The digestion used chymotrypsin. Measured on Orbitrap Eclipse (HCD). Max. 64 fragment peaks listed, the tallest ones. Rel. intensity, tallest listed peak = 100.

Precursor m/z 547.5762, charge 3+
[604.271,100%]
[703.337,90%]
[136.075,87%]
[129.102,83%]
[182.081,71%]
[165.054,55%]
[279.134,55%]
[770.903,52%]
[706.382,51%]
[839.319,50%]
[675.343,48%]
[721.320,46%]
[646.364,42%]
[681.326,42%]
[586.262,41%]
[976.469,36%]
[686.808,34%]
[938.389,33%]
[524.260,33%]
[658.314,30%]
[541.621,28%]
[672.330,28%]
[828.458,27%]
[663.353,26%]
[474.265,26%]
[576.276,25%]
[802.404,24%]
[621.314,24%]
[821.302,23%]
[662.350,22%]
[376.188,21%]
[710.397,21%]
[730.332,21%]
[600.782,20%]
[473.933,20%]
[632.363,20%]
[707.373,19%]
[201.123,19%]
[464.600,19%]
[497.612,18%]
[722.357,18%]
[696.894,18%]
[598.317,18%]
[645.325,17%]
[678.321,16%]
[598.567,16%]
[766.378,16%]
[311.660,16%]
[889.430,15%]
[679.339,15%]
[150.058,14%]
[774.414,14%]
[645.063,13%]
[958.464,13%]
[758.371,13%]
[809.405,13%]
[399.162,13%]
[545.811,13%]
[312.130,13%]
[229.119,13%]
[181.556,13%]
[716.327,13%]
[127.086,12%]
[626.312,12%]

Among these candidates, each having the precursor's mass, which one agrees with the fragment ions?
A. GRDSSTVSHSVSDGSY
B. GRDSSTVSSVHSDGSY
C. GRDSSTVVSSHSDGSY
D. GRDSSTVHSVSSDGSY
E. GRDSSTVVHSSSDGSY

The answer is GRDSSTVVSSHSDGSY, option C.

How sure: 0.99
Ions assigned: {"y1": 182.081, "y8": 839.319, "y9": 938.389, "b6": 604.271, "b7": 703.337, "b8": 802.404, "b9": 889.430, "b10": 976.469, "b12²⁺": 600.782, "b14²⁺": 686.808, "b15²⁺": 730.332, "y8-H2O": 821.302, "b3-NH3": 312.130, "b4-NH3": 399.162, "b6-H2O": 586.262, "b10-H2O": 958.464, "b15-H2O²⁺": 721.320, "a6": 576.276, "a7": 675.343, "a8": 774.414, "Y immonium": 136.075}